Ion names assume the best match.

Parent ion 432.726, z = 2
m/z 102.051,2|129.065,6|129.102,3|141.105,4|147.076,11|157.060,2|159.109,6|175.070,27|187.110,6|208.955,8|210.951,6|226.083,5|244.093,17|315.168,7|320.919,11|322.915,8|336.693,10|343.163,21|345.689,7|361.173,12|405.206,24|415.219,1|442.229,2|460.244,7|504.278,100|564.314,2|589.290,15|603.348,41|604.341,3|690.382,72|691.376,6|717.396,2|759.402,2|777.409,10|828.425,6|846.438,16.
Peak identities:
y3+ +TER: 405.21
y4+ +V: 504.28
y5+ +V: 603.35
y6+ +S: 690.38
y6++: 345.69
y7+ +S: 777.41
b2+ +SS: 175.07
b4+ +SV: 361.17
b5+ +V: 460.24
y6-H2O++: 336.69
y7-H2O+: 759.40
b2-H2O+: 157.06
b3-H2O+: 244.09
b4-H2O+: 343.16
b5-H2O+: 442.23
a2+: 147.08
Best hit: SSSVVTER - 0.99
Mods: none | Matched intensity: 74% | Bonds covered: 5 of 7 | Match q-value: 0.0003 | Observed mass: 863.437 Da | Stretches of unproven order: T6-R8

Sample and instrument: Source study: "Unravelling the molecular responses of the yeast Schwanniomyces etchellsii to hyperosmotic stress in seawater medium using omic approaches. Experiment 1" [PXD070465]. Sample conditions: organism: Schwanniomyces etchellsii; strain: CECT 11406; material: yeast cells. For digestion, trypsin was used. Recorded on TripleTOF 6600+.